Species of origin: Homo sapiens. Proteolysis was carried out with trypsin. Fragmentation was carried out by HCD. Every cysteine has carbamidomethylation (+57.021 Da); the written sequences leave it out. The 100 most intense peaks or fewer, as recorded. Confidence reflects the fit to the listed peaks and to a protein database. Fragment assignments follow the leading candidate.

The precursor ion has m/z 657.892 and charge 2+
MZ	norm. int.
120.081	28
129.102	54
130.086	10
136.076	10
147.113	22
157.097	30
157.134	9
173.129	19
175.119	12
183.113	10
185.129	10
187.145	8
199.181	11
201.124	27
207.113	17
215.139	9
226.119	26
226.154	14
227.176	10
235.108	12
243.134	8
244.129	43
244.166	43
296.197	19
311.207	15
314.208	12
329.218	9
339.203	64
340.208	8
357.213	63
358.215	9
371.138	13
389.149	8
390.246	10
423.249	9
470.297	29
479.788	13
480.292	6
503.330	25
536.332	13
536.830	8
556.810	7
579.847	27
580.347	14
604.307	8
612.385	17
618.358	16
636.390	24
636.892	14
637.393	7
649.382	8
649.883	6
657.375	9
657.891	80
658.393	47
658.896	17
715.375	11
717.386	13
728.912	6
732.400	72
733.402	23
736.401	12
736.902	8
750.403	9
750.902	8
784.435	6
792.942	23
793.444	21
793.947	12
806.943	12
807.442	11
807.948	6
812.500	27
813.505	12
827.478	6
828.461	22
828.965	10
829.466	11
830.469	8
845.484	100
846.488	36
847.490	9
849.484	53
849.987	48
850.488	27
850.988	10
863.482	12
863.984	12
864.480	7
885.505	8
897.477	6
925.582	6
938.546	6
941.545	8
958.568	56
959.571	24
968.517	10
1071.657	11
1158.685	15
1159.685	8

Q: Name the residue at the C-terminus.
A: Residue: lysine (K).

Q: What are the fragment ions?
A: a1 (129.102); y1-17 (130.086); y1 (147.113); b1 (157.097); int(SL-28) (173.129); int(SL-18) (183.113); int(LL-28) (199.181); int(SL) (201.124); b2-18 (226.119); int(LL) (227.176); b2 (244.129); int(SLL-18) (296.197); int(SLL) (314.208); a3 (329.218); b3-18 (339.203); b3-18 iso1 (340.208); b3 (357.213); b3 iso1 (358.215); y3 (390.246); y7(2+) (423.249); b4 (470.297); y8(2+) (479.788); y8(2+) iso1 (480.292); y4 (503.330); y9(2+) (536.332); y9(2+) iso1 (536.830); y10(2+) (579.847); y10(2+) iso1 (580.347); y5 (618.358); p-17(2+) (649.382); p-17(2+) iso1 (649.883); p(2+) (657.891); p(2+) iso1 (658.393); p(2+) iso2 (658.896); y6-17 (715.375); y6 (732.400); y6 iso1 (733.402); y7-18 (827.478); y7-17 (828.461); y7-17 iso1 (829.466); y7-17 iso2 (830.469); y7 (845.484); y7 iso1 (846.488); y7 iso2 (847.490); y8-17 (941.545); y8 (958.568); y8 iso1 (959.571); y9 (1071.657); y10 (1158.685); y10 iso1 (1159.685)

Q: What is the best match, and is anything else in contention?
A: [+43.0058]-LSLLLNDISRK
Est. probability: 99%

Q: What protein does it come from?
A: Pachytene checkpoint protein 2 homolog (TRIP13, Q15645), residues 369 to 379.

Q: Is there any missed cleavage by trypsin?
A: 1 in total, after R10.

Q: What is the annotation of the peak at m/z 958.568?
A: That's y8 at m/z 958.568, in other words the last 8 residues (LLNDISRK), charge 1+.